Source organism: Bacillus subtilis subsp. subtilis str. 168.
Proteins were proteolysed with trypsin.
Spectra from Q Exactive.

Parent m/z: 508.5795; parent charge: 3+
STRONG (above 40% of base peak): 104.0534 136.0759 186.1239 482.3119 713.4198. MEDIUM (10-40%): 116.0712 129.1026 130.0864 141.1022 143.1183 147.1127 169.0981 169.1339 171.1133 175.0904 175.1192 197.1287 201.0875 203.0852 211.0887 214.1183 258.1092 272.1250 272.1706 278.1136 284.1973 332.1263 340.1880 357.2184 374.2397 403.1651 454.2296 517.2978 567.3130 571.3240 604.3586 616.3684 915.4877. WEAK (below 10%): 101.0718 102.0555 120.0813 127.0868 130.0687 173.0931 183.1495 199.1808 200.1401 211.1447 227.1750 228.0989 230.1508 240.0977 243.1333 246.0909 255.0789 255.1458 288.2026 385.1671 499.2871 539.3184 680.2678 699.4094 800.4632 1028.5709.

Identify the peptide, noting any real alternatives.
MAEAYNMPVE[+14.0157]NIK - 90%

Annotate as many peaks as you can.
147.1127 [y1] | 374.2397 [y3] | 517.2978 [y4] | 616.3684 [y5] | 713.4198 [y6] | 203.0852 [b2] | 332.1263 [b3] | 403.1651 [b4] | 680.2678 [b6] | 129.1026 [y1-H2O] | 130.0864 [y1-NH3] | 499.2871 [y4-H2O] | 175.0904 [a2] | 272.1250 [int. AEA] | 340.1880 [int. PVE[+14.0157]] | 454.2296 [int. PVE[+14.0157]N] | 567.3130 [int. PVE[+14.0157]NI] | 102.0555 [imm(E)] | 104.0534 [imm(M)] | 136.0759 [imm(Y)]